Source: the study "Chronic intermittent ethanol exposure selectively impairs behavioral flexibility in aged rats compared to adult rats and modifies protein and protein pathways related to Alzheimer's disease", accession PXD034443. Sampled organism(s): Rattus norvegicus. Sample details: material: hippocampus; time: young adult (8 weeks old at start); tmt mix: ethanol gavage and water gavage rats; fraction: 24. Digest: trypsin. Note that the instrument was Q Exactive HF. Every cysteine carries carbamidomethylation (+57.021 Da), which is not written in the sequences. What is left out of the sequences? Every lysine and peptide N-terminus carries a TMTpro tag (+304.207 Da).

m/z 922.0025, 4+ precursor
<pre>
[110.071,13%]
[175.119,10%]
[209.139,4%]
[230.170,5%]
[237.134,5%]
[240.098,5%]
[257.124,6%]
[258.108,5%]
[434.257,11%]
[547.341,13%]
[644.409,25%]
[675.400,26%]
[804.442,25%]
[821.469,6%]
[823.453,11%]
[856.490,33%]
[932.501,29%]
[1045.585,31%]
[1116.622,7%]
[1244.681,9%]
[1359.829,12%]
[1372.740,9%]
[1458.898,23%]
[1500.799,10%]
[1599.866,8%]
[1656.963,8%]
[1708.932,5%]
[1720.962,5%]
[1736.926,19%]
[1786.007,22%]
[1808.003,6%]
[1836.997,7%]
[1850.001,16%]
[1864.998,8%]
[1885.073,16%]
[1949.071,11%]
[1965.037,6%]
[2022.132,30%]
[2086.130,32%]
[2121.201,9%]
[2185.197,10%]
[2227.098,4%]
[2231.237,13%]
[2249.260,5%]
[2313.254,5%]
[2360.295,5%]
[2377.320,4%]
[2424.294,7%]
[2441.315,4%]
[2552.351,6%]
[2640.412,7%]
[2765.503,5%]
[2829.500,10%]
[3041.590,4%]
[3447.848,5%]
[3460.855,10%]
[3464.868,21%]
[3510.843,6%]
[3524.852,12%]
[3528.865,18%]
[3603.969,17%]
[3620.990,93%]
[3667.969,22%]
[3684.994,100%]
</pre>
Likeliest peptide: ELQEQLAQQQVHVEM(ox)DVAKPDLTAALR, probability 99%
Monoisotopic mass: 3683.9802 Da | Precursor mass error: +0.2 ppm | Explained intensity: 72% | Bonds covered: 19 of 26 | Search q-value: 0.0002 | Taxon: Rattus norvegicus | Neutral mass: 3683.981 Da | Order not fixed by the main ion series: M15-D16, A18-K19, P20-D21, L22-L26
Fragment ions: 110.071: immonium H, 175.119: y1+, 209.139: int. VH-CO, 237.134: int. VH, 240.098: int. QE-H2O, 257.124: int. QQ, 258.108: int. QE, 434.257: b1+, 547.341: b2+, 644.409: y6+, 675.400: b3+, 804.442: b4+, 856.490: y8+, 932.501: b5+, 1045.585: b6+, 1116.622: b7+, 1244.681: b8+, 1359.829: y10+, 1372.740: b9+, 1458.898: y11+, 1500.799: b10+, 1599.866: b11+, 1656.963: y13-CH4SO+, 1708.932: a12+, 1720.962: y13+, 1736.926: b12+, 1786.007: y14-CH4SO+, 1850.001: y14+, 1885.073: y15-CH4SO+, 1949.071: y15+, 1965.037: b14+, 2022.132: y16-CH4SO+, 2086.130: y16+, 2121.201: y17-CH4SO+, 2185.197: y17+, 2227.098: b16+, 2249.260: y18-CH4SO+, 2313.254: y18+, 2377.320: y19-CH4SO+, 2424.294: y19-NH3+, 2441.315: y19+, 2552.351: y20-NH3+, 2640.412: y21+, 2765.503: b19-CH4SO+, 2829.500: b19+, 3041.590: b21+, 3684.994: precursor+